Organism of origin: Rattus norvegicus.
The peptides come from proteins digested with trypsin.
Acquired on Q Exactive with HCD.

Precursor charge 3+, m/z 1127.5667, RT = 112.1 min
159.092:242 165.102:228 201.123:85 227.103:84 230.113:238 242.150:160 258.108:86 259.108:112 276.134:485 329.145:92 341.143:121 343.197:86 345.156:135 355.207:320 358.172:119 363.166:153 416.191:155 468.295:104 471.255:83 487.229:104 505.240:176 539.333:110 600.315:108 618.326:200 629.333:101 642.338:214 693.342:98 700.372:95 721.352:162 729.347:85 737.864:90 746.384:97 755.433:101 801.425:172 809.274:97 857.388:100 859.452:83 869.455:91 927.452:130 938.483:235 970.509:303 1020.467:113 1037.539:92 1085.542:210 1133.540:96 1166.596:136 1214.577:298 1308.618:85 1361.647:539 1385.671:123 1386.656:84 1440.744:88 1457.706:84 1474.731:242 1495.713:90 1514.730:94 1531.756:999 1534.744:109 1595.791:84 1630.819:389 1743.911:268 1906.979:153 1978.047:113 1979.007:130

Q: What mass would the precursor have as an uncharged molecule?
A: 3379.678 Da, i.e. (m/z − 1.00728) × 3.

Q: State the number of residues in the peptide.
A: Number of residues: 32.

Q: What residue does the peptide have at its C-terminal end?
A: Lysine, symbol K.

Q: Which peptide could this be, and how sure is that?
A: FQSAAIGALQEASEAYLVGLFEDTNLCAIHAK (99%)

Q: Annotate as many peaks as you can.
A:
201.123 → y2-NH3
230.113 → internal SAA
242.150 → internal LQ
258.108 → internal QE
259.108 → b2-NH3
276.134 → b2
329.145 → internal QEA
343.197 → internal SAAI
345.156 → b3-H2O
355.207 → y3
358.172 → internal QSAA
363.166 → b3
416.191 → b4-H2O
468.295 → y4
487.229 → b5-H2O
505.240 → b5
539.333 → y5
600.315 → b6-H2O
618.326 → b6
642.338 → y6
729.347 → b8-NH3
737.864 → y13++
746.384 → b8
755.433 → y7
859.452 → b9
869.455 → y8
970.509 → y9
1085.542 → y10
1214.577 → y11
1361.647 → y12
1385.671 → b14-H2O
1386.656 → b14-NH3
1457.706 → b15-NH3
1474.731 → b15
1514.730 → y14-NH3
1531.756 → y14
1630.819 → y15
1743.911 → y16
1906.979 → b19
1978.047 → y18

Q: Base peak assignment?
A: The ion y14 accounts for m/z 1531.756: the last 14 residues (GLFEDTNLCAIHAK), charge 1+.

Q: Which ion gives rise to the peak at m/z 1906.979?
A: mz=1906.979; ion=b19; description=the first 19 residues (FQSAAIGALQEASEAYLVG), charge 1+

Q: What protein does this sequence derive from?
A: Histone H3.3 (H3-3b, P84245), residues 85 to 116 (not unique: other genes encoding it, 3).